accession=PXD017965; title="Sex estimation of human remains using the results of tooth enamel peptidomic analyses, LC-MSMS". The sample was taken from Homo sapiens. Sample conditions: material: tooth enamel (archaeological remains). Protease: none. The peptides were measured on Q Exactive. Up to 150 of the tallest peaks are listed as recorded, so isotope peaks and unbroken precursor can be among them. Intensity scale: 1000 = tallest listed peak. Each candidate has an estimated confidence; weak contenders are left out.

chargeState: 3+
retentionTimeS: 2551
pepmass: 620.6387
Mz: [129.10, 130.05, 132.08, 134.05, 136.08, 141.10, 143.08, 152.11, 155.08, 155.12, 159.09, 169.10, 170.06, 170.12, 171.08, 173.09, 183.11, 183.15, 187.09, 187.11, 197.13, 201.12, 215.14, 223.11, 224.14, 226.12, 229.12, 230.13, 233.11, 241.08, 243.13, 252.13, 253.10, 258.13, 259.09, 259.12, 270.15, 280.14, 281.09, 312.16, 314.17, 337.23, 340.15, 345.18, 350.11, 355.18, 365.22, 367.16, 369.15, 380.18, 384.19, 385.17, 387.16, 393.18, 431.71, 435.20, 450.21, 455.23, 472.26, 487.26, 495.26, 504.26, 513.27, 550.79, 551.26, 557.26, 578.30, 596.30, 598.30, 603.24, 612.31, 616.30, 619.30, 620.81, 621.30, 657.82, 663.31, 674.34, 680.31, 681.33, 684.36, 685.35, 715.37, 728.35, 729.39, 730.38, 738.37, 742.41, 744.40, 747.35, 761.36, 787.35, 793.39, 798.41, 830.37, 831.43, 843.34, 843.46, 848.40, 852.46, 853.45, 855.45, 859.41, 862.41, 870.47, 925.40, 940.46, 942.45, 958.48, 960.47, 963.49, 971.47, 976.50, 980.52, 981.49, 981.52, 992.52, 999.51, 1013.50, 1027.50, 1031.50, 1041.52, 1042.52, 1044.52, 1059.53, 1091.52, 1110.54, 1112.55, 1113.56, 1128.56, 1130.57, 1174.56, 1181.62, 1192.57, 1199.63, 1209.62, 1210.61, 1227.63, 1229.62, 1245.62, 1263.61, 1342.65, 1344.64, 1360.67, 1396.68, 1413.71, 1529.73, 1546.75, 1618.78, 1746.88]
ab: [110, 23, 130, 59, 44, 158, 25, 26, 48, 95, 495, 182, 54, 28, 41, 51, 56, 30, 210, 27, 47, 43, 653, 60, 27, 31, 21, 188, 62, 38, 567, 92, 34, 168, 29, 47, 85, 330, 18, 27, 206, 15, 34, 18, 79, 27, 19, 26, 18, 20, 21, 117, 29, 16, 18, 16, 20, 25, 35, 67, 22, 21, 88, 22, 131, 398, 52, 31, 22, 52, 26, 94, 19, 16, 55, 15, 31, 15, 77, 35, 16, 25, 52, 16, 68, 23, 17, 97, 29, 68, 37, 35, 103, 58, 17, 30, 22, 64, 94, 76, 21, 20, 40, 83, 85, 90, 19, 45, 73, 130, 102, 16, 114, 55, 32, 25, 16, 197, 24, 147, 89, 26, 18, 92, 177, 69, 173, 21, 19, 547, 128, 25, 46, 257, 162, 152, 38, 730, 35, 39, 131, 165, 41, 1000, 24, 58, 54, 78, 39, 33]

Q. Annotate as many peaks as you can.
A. y_1 +D = 134.05, y_2 +V = 233.11, y_6 = 747.35, y_7 +T = 848.40, y_8 +K = 976.50, y_9 +D = 1091.52, y_10 +T = 1192.57, y_11 +A = 1263.61, y_12 +P = 1360.67, y_13 +W = 1546.75, b_2 +LE = 243.13, b_3 +A = 314.17, y_8-H2O = 958.48, y_10-H2O = 1174.56, y_12-H2O = 1342.65, y_13-NH3 = 1529.73, a_2 = 215.14, internal PAT-H2O = 252.13, internal PAT = 270.15, internal TDK = 345.18, internal AWP = 355.18, internal PATD = 385.17, internal EAW = 387.16, internal PATDK = 513.27, Imm-W = 159.09

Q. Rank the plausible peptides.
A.
* LEAWPATDKTKQEEVD, secure